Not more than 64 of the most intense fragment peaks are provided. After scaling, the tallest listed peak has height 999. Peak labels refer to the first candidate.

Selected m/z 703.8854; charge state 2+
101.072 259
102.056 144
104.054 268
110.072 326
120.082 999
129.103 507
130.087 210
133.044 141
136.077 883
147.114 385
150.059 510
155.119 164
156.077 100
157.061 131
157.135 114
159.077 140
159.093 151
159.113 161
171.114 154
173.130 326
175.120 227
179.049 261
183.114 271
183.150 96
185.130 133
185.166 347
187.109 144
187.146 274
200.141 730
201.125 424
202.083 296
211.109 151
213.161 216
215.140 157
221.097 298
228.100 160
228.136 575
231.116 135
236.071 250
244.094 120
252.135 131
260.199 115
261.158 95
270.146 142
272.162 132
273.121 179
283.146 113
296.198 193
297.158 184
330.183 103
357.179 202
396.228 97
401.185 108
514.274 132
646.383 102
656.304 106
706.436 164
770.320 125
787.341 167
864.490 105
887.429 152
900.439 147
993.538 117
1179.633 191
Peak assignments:
y1+: 147.114
y2+: 260.199
y6+: 646.383
y8+: 864.490
y9+: 993.538
y11+: 1179.633
b2+: 228.136
y1-H2O+: 129.103
y1-NH3+: 130.087
b2-NH3+: 211.109
b3-H2O+: 297.158
b4-H2O+: 396.228
a2+: 200.141
TLG internal: 272.162
immonium E: 102.056
immonium F: 120.082
Candidates, best first: {"NLSVEFATLGDLK": "99%"}
Chemical formula: C63H103N15O21; Monoisotopic mass: 1405.7453 Da; Mass error: +7.8 ppm; Explained intensity: 32%; Bond coverage: 6 of 12; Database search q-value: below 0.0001; Source protein: Coatomer subunit beta (SEC26, Q5A6M6); Order not shown by the fragments: N1-L2, S3-V4, F6-A7, T8-D11

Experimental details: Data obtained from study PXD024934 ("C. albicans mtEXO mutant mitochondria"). The sample was prepared from Candida albicans. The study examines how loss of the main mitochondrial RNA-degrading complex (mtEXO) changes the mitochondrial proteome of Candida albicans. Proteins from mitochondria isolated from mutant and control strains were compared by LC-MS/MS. Experimental condition: material: isolated mitochondria; extract: FASP trypsin digest. Peptides were produced with trypsin as the protease. The instrument in this experiment was LTQ Orbitrap Elite; ions were fragmented by HCD.